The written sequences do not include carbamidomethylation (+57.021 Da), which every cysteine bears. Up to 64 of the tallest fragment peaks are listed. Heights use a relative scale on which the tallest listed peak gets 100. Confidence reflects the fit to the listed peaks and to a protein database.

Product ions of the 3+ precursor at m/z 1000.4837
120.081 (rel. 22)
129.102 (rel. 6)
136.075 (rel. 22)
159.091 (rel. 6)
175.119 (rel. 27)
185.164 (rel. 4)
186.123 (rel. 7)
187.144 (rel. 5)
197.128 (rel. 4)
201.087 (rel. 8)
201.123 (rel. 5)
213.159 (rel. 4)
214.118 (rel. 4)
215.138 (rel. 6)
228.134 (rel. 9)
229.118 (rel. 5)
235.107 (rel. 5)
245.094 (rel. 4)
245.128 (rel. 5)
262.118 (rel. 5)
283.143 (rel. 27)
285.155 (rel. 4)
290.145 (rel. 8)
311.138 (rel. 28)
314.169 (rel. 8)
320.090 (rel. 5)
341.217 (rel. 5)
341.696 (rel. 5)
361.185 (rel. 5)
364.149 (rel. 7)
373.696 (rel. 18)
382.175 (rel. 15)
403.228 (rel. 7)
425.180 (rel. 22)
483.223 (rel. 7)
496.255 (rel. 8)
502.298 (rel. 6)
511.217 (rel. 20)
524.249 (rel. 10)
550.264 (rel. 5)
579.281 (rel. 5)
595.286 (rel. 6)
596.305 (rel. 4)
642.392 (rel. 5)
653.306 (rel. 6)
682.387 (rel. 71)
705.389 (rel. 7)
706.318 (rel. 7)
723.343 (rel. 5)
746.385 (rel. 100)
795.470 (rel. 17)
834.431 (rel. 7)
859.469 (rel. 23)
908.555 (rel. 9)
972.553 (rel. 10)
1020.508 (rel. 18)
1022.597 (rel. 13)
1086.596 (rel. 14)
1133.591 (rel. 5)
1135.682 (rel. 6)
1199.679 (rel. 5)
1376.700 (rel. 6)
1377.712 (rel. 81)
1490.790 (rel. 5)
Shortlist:
1) YFNVAGAGWDDLGDM(ox)ATLNLIPM(ox)VLDR, probability 98%
Modified residues: oxidation on M15 and oxidation on M23 | Molecular formula: C133H203N33O42S2 | Calculated mass: 2998.4205 Da | Mass error: +2.9 ppm | Bond coverage: 14 of 26 | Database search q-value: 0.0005
Peak annotations: {"120.081": "imm. F", "136.075": "imm. Y", "159.091": "imm. W", "175.119": "y1", "185.164": "internal VL-CO", "186.123": "internal NV-CO", "187.144": "internal TL-CO", "197.128": "internal TL-H2O", "201.123": "internal DL-CO", "213.159": "internal VL", "214.118": "internal NV", "215.138": "internal TL", "228.134": "internal LN", "229.118": "internal DL", "245.094": "internal PM(ox)", "262.118": "internal FN", "283.143": "a2", "285.155": "internal NVA", "290.145": "y2", "311.138": "b2", "320.090": "internal GDM(ox)", "341.217": "internal LNL", "341.696": "y6-CH4SO++", "361.185": "internal FNV", "373.696": "y6++", "403.228": "y3", "425.180": "b3", "496.255": "a4", "502.298": "y4", "524.249": "b4", "595.286": "b5", "682.387": "y6-CH4SO", "706.318": "b7-NH3", "723.343": "b7", "746.385": "y6", "795.470": "y7-CH4SO", "859.469": "y7", "908.555": "y8-CH4SO", "972.553": "y8", "1022.597": "y9-CH4SO", "1086.596": "y9", "1135.682": "y10-CH4SO", "1199.679": "y10"}

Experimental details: Recorded for this sample: organism: Homo sapiens; material: ancient dental calculus; protein fraction: insoluble (GuHCl). The peptides result from digestion with trypsin.